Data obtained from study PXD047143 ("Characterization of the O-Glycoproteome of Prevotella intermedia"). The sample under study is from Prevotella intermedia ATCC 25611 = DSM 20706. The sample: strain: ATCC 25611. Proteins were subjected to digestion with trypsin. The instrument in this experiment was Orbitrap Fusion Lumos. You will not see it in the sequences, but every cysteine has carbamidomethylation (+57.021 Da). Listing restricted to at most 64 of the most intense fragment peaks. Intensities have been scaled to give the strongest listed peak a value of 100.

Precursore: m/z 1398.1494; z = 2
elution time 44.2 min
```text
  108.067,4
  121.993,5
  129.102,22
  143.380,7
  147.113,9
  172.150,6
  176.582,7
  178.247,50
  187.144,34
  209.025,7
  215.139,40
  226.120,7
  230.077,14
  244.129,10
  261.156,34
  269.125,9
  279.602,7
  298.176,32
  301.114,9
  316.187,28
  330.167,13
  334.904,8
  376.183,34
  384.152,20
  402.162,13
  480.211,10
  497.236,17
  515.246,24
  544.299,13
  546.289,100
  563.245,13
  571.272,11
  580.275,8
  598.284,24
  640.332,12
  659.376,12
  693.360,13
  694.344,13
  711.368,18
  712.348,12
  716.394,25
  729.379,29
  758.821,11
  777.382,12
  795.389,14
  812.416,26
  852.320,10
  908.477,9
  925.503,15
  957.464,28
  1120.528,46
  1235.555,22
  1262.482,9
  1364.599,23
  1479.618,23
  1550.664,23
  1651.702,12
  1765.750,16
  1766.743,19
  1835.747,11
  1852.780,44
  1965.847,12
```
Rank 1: TLTLDNATISNTADEDYN[Ammonia-loss]GSGIGIDNK
Certainty: 0.70
Not ruled out: something else, 0.30
Observed mass: 2794.284 Da
Fragment ions: y1-18 129.102, y1 147.113, a2 187.144, b2 215.139, int(DN) 230.077, y2-17 244.129, y2 261.156, b3-18 298.176, int(DNA) 301.114, b3 316.187, int(TLD) 330.167, y3 376.183, int(DNAT) 402.162, b5 544.299, y5 546.289, b6-18 640.332, y6 659.376, b7-18 711.368, b7-17 712.348, y7 716.394, b7 729.379, b8-18 812.416, b9-18 925.503, y10 957.464, y11 1120.528, y12 1235.555, y13 1364.599, y14 1479.618, y15 1550.664, y16 1651.702, y17 1765.750, y17 isotope 1766.743, y18-17 1835.747, y18 1852.780